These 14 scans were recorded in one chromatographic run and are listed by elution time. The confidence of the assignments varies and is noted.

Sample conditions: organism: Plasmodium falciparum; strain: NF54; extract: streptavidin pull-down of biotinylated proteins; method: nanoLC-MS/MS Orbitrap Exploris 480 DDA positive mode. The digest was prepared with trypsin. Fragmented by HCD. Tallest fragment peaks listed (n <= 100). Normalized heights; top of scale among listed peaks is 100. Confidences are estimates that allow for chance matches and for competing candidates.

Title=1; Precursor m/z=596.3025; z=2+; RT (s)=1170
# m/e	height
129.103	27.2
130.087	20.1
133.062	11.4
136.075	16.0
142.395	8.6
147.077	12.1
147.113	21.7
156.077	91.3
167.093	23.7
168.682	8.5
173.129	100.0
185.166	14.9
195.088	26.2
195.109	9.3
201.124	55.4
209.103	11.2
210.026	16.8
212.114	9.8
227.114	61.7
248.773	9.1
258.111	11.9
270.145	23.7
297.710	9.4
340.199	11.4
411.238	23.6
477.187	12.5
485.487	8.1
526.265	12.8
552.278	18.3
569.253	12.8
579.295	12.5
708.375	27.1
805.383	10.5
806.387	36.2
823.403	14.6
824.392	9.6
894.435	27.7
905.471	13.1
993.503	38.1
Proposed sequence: unknown

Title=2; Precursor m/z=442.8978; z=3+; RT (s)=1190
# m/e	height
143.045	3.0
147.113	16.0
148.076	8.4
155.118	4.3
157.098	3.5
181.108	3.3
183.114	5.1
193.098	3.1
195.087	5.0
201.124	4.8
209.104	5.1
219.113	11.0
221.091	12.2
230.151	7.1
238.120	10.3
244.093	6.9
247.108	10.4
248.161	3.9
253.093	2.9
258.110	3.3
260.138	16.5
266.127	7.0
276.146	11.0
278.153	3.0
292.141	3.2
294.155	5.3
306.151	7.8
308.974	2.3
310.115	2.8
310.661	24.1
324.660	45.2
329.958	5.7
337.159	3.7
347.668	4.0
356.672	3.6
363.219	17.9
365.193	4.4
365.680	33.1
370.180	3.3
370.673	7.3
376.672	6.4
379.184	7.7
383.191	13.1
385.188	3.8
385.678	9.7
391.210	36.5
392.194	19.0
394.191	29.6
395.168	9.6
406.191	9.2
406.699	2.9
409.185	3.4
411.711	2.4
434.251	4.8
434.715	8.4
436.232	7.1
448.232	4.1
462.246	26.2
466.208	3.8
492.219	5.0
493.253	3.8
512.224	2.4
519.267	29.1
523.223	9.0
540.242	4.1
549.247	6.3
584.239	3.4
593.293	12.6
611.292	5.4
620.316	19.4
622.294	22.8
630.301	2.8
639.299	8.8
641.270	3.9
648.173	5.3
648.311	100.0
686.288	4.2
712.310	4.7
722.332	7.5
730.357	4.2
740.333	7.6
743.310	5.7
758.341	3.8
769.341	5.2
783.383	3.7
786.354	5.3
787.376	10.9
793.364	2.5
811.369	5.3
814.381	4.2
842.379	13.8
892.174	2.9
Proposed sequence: unassigned

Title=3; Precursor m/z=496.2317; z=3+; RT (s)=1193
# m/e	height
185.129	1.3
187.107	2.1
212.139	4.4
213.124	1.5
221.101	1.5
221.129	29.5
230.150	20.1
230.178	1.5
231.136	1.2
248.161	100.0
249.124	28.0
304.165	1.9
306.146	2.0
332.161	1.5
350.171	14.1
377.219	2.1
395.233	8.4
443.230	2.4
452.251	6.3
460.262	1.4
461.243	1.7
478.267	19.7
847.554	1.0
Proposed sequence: unknown

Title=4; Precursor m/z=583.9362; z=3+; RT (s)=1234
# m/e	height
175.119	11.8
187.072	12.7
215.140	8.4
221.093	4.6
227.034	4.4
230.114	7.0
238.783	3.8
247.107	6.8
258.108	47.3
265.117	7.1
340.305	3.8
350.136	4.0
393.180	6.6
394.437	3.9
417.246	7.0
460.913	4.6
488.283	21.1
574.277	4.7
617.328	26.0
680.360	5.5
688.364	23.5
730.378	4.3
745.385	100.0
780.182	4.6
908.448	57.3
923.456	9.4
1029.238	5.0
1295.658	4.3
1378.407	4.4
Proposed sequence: none found

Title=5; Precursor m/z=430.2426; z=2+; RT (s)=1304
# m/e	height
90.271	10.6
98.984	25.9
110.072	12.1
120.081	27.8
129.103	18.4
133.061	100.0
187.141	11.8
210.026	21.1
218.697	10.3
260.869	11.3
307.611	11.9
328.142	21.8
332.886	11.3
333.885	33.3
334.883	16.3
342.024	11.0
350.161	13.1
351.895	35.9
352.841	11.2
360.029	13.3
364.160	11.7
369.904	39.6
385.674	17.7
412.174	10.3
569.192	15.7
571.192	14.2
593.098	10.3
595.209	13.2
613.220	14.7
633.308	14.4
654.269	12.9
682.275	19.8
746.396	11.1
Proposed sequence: unknown

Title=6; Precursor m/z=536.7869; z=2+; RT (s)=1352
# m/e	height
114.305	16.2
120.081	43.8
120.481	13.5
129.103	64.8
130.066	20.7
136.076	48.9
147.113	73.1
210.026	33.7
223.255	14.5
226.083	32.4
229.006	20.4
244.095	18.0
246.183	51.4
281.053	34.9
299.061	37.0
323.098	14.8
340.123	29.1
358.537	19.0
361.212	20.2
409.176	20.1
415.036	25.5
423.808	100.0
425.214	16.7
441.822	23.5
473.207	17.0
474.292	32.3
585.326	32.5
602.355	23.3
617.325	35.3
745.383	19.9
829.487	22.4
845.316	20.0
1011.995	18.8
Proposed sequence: ENNIQLDVK 0.98
Formula: C45H77N13O17
Backbone bonds with an ion: 6 of 8
Fragment matches: y1 at 147.113, y2 at 246.183, y3 at 361.212, y4 at 474.292, y5 at 602.355, y7 at 829.487, b2 at 244.095, y1-H2O at 129.103, y5-NH3 at 585.326, b2-H2O at 226.083, b3-H2O at 340.123

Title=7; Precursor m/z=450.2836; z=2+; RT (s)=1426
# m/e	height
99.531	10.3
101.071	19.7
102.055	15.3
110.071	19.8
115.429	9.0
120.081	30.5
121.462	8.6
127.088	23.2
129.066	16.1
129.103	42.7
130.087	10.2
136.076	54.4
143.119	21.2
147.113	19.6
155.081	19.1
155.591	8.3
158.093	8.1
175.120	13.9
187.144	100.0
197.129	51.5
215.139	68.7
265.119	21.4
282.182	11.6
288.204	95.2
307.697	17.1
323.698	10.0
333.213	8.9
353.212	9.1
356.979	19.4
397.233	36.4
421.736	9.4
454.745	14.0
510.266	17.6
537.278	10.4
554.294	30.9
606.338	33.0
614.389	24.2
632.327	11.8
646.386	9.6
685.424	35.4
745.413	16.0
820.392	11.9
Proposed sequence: TIAPALVSK 0.75
Fragment matches: y1 at 147.113, y3 at 333.213, y6 at 614.389, y6(2+) at 307.697, y7 at 685.424, b2 at 215.139, y1-H2O at 129.103, y1-NH3 at 130.087, b2-H2O at 197.129, a2 at 187.144, internal IAP at 282.182

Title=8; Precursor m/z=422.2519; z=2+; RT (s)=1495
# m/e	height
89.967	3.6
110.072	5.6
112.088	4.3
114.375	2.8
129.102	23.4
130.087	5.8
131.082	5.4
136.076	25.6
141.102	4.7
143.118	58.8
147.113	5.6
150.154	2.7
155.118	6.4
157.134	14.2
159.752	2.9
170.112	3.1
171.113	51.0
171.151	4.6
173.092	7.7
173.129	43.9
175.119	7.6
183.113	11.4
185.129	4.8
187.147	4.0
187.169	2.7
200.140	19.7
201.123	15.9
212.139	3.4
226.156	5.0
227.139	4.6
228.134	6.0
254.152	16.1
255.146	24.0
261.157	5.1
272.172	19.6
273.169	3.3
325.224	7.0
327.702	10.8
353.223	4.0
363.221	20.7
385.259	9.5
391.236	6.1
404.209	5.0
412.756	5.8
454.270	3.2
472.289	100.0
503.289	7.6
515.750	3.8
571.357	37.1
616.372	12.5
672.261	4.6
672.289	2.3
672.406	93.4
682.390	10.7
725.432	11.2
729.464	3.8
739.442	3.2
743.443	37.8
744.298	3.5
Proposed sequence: NLLEINK 0.35; or NIIELNK 0.35
I/L variants: identical fragment masses.
Fragment matches, assuming the first: y1 at 147.113, y2 at 261.157, y4 at 503.289, y5 at 616.372, y6 at 729.464, b2 at 228.134, y1-H2O at 129.102, y1-NH3 at 130.087, a2 at 200.140
Looks chimeric with: VATVSLPR [z=2] - b2 at 171.113, y1 at 175.119, y2 at 272.172, y3 at 385.259, y4 at 472.289, y5 at 571.357, y6 at 672.406, y7 at 743.443

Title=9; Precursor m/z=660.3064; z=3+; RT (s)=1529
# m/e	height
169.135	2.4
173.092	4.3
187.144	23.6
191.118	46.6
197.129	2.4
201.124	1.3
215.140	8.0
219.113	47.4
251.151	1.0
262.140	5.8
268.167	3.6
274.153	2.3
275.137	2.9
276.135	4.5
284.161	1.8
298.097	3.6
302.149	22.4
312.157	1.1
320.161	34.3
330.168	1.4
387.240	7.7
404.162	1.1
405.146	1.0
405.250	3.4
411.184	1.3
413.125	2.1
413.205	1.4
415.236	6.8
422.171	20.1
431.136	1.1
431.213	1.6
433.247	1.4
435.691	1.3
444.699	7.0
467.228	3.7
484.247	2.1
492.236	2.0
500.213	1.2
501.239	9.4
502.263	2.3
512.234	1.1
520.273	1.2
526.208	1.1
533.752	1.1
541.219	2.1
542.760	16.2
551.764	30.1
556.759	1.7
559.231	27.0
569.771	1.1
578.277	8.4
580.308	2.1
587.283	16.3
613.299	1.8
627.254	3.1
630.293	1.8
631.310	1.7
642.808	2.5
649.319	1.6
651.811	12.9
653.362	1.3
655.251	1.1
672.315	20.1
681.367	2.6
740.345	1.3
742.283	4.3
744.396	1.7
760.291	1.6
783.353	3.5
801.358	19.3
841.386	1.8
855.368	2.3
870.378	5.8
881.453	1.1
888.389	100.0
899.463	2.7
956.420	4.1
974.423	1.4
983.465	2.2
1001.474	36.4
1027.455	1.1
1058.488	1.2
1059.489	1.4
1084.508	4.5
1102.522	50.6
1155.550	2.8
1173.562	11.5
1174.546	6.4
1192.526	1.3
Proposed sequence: unknown

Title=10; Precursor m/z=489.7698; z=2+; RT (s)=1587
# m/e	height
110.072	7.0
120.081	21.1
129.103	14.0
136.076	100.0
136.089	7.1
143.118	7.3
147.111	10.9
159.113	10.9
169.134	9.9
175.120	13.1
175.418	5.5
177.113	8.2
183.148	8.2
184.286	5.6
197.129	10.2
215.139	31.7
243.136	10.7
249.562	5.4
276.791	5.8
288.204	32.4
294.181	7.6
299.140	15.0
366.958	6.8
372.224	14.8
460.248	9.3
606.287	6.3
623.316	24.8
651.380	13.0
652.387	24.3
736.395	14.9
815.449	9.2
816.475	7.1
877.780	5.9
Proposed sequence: ELIYGDIR 0.85
Formula: C44H71N11O14
Backbone bonds with an ion: 5 of 7
Fragment matches: y1 at 175.120, y2 at 288.204, y4 at 460.248, y5 at 623.316, y6 at 736.395, b2 at 243.136, y5-NH3 at 606.287, a2 at 215.139, imm(Y) at 136.076

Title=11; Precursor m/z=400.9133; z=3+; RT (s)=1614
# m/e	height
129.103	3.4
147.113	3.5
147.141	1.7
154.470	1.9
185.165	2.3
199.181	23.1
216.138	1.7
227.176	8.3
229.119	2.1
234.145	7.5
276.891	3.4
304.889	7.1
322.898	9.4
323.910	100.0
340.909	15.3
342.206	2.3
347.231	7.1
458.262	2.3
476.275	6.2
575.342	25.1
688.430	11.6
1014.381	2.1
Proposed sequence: unknown

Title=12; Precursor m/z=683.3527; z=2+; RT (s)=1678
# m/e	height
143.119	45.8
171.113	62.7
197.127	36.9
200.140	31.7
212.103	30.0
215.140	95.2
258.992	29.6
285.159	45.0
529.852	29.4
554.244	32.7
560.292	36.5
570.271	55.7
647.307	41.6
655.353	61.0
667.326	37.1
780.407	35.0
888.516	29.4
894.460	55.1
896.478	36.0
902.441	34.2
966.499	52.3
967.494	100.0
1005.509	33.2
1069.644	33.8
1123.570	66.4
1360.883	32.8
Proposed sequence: EITQNLIDEYK 0.90
Formula: C60H96N14O22
Backbone bonds with an ion: 5 of 10
Fragment matches: y4 at 554.244, y5 at 667.326, y6 at 780.407, y7 at 894.460, y9 at 1123.570, y8-NH3 at 1005.509, a2 at 215.140

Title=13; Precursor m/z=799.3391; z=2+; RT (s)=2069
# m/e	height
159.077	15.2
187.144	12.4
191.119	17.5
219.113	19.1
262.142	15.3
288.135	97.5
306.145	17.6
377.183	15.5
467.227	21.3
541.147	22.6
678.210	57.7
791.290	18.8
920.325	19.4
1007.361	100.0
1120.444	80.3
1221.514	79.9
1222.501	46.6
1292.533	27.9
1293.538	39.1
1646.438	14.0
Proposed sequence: unknown

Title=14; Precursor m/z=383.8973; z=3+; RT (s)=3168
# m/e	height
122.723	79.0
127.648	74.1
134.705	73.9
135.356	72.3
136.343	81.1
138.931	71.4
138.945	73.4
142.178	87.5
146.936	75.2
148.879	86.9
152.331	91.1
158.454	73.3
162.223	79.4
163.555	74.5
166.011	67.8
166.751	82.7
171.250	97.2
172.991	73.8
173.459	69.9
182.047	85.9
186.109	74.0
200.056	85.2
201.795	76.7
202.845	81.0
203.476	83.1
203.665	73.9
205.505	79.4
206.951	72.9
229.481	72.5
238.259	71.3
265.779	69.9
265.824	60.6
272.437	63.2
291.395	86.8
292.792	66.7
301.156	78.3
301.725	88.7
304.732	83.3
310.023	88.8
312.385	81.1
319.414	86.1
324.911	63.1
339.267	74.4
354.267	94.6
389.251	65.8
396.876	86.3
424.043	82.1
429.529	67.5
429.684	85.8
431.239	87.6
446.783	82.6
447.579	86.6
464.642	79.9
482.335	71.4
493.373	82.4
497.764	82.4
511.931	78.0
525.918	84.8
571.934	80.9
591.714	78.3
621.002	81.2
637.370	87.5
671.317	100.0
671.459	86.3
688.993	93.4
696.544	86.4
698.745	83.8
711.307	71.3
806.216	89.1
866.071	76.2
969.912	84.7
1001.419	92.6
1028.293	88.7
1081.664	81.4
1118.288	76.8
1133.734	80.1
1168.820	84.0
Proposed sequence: no reliable match